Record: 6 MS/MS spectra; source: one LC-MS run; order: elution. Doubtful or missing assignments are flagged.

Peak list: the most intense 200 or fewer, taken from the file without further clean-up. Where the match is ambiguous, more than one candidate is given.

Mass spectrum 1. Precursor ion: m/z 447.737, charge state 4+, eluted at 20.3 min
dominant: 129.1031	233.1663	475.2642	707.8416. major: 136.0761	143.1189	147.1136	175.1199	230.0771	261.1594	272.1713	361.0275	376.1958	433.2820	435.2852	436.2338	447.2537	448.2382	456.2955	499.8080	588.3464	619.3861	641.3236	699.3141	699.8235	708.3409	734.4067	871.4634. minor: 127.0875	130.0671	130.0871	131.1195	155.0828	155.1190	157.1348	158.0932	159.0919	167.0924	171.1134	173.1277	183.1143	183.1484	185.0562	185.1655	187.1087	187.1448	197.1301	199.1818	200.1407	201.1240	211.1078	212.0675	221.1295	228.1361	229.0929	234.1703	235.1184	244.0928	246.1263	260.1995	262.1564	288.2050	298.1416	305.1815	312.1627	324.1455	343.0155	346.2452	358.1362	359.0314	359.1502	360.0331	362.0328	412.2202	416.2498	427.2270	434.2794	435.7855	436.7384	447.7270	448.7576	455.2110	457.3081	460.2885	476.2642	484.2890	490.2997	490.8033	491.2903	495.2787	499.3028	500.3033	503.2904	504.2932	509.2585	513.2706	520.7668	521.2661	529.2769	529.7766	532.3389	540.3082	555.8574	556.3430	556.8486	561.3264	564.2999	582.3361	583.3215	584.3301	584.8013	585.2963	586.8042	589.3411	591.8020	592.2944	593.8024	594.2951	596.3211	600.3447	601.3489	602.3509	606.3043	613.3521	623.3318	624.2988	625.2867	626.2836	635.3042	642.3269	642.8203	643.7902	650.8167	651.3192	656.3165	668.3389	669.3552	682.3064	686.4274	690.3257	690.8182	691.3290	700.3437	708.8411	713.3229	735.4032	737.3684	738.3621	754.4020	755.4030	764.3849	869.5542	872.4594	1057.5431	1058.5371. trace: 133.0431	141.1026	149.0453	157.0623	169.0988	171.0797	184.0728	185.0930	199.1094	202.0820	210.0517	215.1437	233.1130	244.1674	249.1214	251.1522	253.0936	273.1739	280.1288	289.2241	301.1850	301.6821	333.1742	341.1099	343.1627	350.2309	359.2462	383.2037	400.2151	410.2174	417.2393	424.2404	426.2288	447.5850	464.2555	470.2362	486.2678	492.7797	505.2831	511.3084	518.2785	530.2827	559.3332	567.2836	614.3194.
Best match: IFINNEWHDSVSGK(me)K (85%)
Calculated mass: 1786.9002 Da | Order not shown by the fragments: I1-F2
Peak labels: y1-H2O = 129.1031; y1-NH3 = 130.0871; y1 = 147.1136; W immonium = 159.0919; a2 = 233.1663; a2+i = 234.1703; b2 = 261.1594; y2 = 289.2241; y6-H2O^2 = 301.1850; y6-NH3^2 = 301.6821; y3 = 346.2452; int. NNE = 358.1362; y4-NH3 = 416.2498; y8-H2O^2 = 427.2270; y4 = 433.2820; y8^2 = 436.2338; y8^2+i = 436.7384; y9-NH3^2 = 520.7668; y9-NH3^2+i = 521.2661; y9^2 = 529.2769; y9^2+i = 529.7766; y9^2+2i = 530.2827; y5 = 532.3389; y10-H2O^2 = 584.8013; y10^2 = 593.8024; y6 = 619.3861; y11^2 = 650.8167; y11^2+i = 651.3192; y12-NH3^2 = 699.3141; y12^2 = 707.8416; y12^2+i = 708.3409; y12^2+2i = 708.8411; b12-NH3^2 = 713.3229; y7 = 734.4067; y7+i = 735.4032; y13^2 = 764.3849; y8 = 871.4634; y8+i = 872.4594; y9 = 1057.5431; y9+i = 1058.5371

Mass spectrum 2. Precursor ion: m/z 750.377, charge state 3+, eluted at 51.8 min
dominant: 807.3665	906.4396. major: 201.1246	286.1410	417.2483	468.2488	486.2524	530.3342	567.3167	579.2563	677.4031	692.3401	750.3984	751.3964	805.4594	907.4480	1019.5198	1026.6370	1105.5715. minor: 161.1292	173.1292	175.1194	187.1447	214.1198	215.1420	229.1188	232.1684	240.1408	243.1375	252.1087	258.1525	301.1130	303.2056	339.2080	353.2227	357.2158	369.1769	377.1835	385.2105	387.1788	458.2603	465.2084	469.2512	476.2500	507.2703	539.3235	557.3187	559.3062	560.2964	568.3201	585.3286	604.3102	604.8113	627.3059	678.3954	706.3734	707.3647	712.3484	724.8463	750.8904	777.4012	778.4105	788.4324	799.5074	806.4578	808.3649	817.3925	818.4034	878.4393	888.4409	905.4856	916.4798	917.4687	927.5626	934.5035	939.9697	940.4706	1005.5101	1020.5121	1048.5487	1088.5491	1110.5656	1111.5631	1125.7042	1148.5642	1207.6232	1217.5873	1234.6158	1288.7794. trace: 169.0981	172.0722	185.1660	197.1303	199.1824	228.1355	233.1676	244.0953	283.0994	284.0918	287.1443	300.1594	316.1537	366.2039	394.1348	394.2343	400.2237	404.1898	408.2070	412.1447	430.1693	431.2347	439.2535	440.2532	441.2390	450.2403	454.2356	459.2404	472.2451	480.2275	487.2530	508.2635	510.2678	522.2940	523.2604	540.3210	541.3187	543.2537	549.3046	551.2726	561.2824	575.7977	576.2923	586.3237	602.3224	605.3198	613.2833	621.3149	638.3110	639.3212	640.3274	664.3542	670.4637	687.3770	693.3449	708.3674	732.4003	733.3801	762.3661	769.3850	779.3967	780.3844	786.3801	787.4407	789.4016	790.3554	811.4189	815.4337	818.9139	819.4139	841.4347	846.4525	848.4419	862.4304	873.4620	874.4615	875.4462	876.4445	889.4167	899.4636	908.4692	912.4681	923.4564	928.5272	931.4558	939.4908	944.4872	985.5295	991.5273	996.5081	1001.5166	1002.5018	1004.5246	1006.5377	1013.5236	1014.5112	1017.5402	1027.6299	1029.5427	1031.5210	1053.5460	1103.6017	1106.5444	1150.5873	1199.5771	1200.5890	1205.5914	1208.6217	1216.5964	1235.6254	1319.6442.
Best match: VPADTEVVC(cam)APPTAYID(cam)FAR (35%)
Peak labels: y1 = 175.1194; b2 = 197.1303; y10^2 = 604.3102; y10^2+i = 604.8113; b6 = 613.2833; b7 = 712.3484; y13^2 = 769.3850; b8 = 811.4189; y6 = 841.4347; y7 = 912.4681; y8 = 1013.5236; y9 = 1110.5656; y9+i = 1111.5631; y10 = 1207.6232; y10+i = 1208.6217; b13-H2O = 1319.6442

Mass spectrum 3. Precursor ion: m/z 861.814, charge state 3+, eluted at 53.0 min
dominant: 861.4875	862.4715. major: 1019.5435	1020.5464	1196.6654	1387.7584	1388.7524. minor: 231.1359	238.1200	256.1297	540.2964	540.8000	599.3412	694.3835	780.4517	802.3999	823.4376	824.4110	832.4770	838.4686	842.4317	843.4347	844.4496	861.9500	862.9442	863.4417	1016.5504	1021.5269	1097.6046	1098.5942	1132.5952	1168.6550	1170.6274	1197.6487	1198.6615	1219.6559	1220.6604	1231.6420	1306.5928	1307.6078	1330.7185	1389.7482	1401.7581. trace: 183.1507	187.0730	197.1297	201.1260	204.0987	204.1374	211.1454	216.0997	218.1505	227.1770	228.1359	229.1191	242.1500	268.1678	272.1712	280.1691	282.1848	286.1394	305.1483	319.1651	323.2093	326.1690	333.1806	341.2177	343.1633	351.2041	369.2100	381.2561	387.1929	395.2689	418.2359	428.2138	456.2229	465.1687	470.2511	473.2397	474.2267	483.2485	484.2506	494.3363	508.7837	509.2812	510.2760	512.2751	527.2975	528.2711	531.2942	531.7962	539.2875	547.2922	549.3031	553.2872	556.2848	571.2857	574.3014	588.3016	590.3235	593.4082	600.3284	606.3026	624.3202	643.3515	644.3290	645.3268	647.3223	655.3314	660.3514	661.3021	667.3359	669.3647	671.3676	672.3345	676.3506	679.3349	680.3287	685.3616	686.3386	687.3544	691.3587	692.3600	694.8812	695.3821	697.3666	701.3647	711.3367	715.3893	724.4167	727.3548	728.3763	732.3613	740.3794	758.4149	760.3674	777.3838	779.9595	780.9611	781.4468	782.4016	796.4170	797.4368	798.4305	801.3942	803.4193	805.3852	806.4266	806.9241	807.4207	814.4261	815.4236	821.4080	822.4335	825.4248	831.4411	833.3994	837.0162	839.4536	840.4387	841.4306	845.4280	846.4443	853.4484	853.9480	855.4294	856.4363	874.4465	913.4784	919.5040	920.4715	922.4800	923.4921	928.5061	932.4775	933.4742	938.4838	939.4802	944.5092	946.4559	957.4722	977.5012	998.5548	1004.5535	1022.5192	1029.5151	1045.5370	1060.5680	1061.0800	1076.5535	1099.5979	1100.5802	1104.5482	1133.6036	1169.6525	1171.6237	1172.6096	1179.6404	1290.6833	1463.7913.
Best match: VK(me)ASGPGLNTTGVPASLPVEFTIDAK (30%)
Peak labels: y2-NH3 = 201.1260; int. ASG = 216.0997; y2 = 218.1505; int. PAS-H2O = 238.1200; int. PAS = 256.1297; int. PGL = 268.1678; int. PVE = 326.1690; y3 = 333.1806; int. PVEF = 473.2397; y9^2 = 510.2760; b11-NH3^2 = 512.2751; b12-H2O^2 = 540.2964; b12-H2O^2+i = 540.8000; b12^2 = 549.3031; b13-NH3^2 = 590.3235; y13-H2O^2 = 685.3616; y6 = 694.3835; y6+i = 695.3821; y16-NH3^2 = 814.4261; y7 = 823.4376; b9 = 838.4686; y8 = 922.4800; y9 = 1019.5435; y9+i = 1020.5464; b22-H2O^2 = 1060.5680; b12 = 1097.6046; b13-NH3 = 1179.6404; b13 = 1196.6654; y11 = 1219.6559; y11+i = 1220.6604; y12 = 1290.6833; y13 = 1387.7584; y13+i = 1388.7524; y13+2i = 1389.7482

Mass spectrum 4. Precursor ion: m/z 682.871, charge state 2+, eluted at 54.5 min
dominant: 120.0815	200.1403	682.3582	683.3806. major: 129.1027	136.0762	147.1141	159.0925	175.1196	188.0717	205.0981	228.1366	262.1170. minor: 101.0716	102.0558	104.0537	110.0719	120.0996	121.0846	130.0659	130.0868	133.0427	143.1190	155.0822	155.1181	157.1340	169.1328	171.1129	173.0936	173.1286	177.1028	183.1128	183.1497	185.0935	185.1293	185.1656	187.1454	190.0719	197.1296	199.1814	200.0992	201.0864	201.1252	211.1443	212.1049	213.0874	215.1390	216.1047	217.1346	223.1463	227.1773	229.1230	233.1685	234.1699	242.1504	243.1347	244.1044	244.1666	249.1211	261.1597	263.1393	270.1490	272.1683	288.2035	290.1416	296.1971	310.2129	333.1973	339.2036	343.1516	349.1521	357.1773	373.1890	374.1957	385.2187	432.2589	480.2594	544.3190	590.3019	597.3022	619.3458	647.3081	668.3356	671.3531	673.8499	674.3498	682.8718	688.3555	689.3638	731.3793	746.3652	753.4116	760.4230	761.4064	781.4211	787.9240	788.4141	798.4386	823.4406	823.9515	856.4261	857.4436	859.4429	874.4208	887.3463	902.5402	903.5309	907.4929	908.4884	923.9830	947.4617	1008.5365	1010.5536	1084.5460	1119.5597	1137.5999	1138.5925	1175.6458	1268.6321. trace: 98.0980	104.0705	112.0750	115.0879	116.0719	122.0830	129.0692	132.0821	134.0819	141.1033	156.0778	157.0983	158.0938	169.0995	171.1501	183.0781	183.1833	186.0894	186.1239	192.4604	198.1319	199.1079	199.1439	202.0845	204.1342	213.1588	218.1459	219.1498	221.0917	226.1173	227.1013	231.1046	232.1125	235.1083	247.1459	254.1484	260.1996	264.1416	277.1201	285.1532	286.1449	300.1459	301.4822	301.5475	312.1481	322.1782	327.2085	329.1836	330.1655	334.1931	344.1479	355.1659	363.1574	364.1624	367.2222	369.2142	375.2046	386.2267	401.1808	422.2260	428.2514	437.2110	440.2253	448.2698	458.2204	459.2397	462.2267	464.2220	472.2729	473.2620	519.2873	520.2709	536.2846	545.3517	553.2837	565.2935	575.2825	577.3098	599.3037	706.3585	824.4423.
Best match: (cam)-GLETFSQLVWK (65%)
Peak labels: Q immonium = 101.0716; E immonium = 102.0558; F immonium = 120.0815; F immonium+i = 121.0846; y1-H2O = 129.1027; y1-NH3 = 130.0868; y1 = 147.1141; W immonium = 159.0925; a2 = 200.1403; b2 = 228.1366; a3 = 329.1836; y2 = 333.1973; b3 = 357.1773; int. SQLV = 428.2514; y3 = 432.2589; b4 = 458.2204; y4 = 545.3517; precursor-H2O^2 = 673.8499; precursor-NH3^2 = 674.3498; y6 = 760.4230; y7 = 907.4929; y7+i = 908.4884; y8 = 1008.5365; y9 = 1137.5999

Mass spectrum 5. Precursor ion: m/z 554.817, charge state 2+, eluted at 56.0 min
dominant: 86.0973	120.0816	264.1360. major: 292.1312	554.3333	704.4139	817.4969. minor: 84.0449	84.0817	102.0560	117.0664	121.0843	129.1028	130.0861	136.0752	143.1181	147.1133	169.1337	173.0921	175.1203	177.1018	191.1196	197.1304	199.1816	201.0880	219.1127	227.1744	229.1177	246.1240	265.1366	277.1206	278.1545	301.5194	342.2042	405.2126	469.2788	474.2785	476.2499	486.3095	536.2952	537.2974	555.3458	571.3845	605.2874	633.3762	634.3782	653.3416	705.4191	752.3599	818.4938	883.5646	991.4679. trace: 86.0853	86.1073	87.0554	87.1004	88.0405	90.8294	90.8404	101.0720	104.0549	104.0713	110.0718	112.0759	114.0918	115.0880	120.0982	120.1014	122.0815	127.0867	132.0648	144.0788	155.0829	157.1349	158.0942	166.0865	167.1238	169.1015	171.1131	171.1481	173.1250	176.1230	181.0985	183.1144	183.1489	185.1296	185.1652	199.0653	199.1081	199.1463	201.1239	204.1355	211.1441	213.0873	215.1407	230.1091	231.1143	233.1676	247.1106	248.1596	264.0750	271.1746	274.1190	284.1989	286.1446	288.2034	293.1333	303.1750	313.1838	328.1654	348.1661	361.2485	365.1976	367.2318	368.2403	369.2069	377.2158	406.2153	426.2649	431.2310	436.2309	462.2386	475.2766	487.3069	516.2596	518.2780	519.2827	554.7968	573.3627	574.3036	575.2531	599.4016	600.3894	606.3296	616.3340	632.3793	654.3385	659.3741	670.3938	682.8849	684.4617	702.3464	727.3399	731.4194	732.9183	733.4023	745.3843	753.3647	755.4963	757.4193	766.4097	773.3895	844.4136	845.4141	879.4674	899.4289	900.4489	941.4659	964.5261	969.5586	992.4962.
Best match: (cam)-SFLAFPTLR (65%)
Peak labels: L/I immonium = 86.0973; L/I immonium+i = 87.1004; a1 = 117.0664; F immonium = 120.0816; F immonium+i = 121.0843; int. LA-CO = 157.1349; y1-NH3 = 158.0942; int. PT-CO = 171.1131; y1 = 175.1203; y1+i = 176.1230; int. PT-H2O = 181.0985; int. LA = 185.1296; int. AF-CO = 191.1196; int. TL-H2O = 197.1304; int. PT = 199.1081; int. TL = 215.1407; int. AF = 219.1127; a2 = 264.1360; a2+i = 265.1366; y2-NH3 = 271.1746; b2-H2O = 274.1190; y2 = 288.2034; b2 = 292.1312; b2+i = 293.1333; a3 = 377.2158; b3 = 405.2126; b3+i = 406.2153; y4-NH3 = 469.2788; y8-NH3^2 = 474.2785; b4 = 476.2499; y4 = 486.3095; y5 = 633.3762; y5+i = 634.3782; y6 = 704.4139; y6+i = 705.4191; y7 = 817.4969; y7+i = 818.4938

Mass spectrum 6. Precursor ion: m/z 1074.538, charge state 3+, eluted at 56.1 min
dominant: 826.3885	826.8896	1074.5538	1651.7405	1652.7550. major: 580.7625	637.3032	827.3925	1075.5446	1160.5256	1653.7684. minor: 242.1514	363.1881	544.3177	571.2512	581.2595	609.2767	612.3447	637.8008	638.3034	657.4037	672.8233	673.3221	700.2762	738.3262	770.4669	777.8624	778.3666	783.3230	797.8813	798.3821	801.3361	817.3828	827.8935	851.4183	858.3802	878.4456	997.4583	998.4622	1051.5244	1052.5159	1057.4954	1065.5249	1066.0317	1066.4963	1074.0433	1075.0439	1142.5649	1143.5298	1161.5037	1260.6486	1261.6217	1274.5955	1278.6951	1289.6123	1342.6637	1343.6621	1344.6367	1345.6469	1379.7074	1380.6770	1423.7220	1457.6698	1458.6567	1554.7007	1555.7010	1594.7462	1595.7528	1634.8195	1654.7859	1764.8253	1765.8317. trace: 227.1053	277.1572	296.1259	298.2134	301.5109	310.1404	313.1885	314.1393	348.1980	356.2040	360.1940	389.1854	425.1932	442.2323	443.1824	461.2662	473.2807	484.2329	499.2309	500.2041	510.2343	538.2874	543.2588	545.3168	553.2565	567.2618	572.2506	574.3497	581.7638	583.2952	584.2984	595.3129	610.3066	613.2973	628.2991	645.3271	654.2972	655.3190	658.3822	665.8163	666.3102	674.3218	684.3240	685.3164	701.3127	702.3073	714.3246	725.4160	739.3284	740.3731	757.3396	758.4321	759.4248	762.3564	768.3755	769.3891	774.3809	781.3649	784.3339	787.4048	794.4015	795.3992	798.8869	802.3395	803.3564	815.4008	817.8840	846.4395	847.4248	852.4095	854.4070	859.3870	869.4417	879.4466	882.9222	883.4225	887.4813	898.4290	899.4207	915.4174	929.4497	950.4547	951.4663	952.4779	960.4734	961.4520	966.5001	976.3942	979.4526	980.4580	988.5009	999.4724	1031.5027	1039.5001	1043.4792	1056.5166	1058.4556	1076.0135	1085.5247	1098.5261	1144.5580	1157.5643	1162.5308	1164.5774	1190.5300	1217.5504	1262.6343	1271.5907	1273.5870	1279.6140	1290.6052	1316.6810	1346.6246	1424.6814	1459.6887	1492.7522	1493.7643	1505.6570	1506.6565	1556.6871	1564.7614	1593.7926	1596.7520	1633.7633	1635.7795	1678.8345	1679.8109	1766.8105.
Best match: SPEEGAETPVYLALLPPDAEGPH(cam)GQFVSEK (55%)
Peak labels: int. YL = 277.1572; b3-H2O = 296.1259; int. LAL = 298.2134; int. PPD = 310.1404; b3 = 314.1393; y6-H2O^2 = 360.1940; y3 = 363.1881; y7-NH3^2 = 389.1854; b4 = 443.1824; b5 = 500.2041; b7 = 700.2762; y14^2 = 777.8624; y14^2+i = 778.3666; b8-H2O = 783.3230; y7 = 794.4015; y7+i = 795.3992; b8 = 801.3361; b8+i = 802.3395; y15-H2O^2 = 817.3828; y15-H2O^2+i = 817.8840; y15^2 = 826.3885; y15^2+i = 826.8896; y15^2+2i = 827.3925; y15^2+3i = 827.8935; y16^2 = 882.9222; y16^2+i = 883.4225; b10-H2O = 979.4526; b10-H2O+i = 980.4580; y8 = 988.5009; b10 = 997.4583; b10+i = 998.4622; b10+2i = 999.4724; y9 = 1085.5247; y10 = 1142.5649; b11 = 1160.5256; y11 = 1271.5907; b12 = 1273.5870; b12+i = 1274.5955; y12 = 1342.6637; y12+i = 1343.6621; b13 = 1344.6367; b13+i = 1345.6469; b26^2 = 1380.6770; y13 = 1457.6698; y14 = 1554.7007; y14+i = 1555.7010; y15-H2O = 1633.7633; y15 = 1651.7405; y15+i = 1652.7550; y15+2i = 1653.7684; y15+3i = 1654.7859; y16 = 1764.8253; y16+i = 1765.8317

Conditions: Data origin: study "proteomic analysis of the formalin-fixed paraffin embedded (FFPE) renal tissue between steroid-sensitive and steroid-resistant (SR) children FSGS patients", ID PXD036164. The sample under study is from Homo sapiens. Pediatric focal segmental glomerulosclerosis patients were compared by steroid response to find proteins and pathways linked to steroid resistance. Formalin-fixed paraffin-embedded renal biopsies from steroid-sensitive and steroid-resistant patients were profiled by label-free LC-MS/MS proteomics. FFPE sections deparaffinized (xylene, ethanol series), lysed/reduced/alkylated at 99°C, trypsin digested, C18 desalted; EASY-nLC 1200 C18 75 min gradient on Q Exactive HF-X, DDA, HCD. Sample conditions: material: kidney biopsy, formalin-fixed paraffin-embedded; clinical group: focal segmental glomerulosclerosis (children). Protease: trypsin. The peptide ions were fragmented by HCD.